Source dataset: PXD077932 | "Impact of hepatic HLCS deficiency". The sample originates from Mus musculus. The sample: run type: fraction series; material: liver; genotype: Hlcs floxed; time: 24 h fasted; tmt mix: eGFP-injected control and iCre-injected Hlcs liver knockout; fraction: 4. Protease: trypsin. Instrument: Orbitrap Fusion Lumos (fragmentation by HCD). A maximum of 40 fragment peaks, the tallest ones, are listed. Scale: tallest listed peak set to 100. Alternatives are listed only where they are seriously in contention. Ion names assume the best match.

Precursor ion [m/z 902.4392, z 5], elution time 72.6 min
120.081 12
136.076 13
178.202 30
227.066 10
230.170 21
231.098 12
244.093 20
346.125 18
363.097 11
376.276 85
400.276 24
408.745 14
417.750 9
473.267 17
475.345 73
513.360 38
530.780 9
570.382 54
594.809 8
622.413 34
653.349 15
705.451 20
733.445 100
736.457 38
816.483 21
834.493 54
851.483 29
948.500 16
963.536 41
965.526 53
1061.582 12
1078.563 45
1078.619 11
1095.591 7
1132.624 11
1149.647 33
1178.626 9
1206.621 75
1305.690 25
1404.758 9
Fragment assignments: y1+ +K[+229.1629] = 376.276, y2+ +V = 475.345, y3+ +F = 622.413, y4+ +N = 736.457, y5+ +D = 851.483, y6+ +N = 965.526, y7+ +L = 1078.619, y8+ +A = 1149.647, b2+ +[+229.1629]-GI = 400.276, b3+ +L = 513.360, b4+ +G = 570.382, b5+ +Y = 733.445, b6+ +T = 834.493, b7+ +E = 963.536, b8+ +D = 1078.563, b9+ +Q = 1206.621, b10+ +V = 1305.690, b11+ +V = 1404.758, y6-NH3+ = 948.500, y7-NH3+ = 1061.582, y8-NH3+ = 1132.624, b6-H2O+ = 816.483, a5+ = 705.451, a9+ = 1178.626, int TE = 231.098, int DQ = 244.093, int TED = 346.125, int SC[+57.0215]D = 363.097, immonium F = 120.081, immonium Y = 136.076, intact tag = 230.170
Leading candidate: [+229.1629]-GILGYTEDQVVSC[+57.0215]DFNSNSHSSTFDAGAGIALNDNFVK[+229.1629]
Match probability: 90%
Modified residues: a TMT 6/10/11-plex tag on the N-terminus, carbamidomethylation on C13 and a TMT 6/10/11-plex tag on K38; Elemental formula: C190[13C]8H301N49[15N]2O67S; Calculated monoisotopic mass: 4507.1644 Da; Bond coverage: 18 of 37; Measured neutral mass: 4507.160 Da; Order taken from the database: G1-I2, S12-I30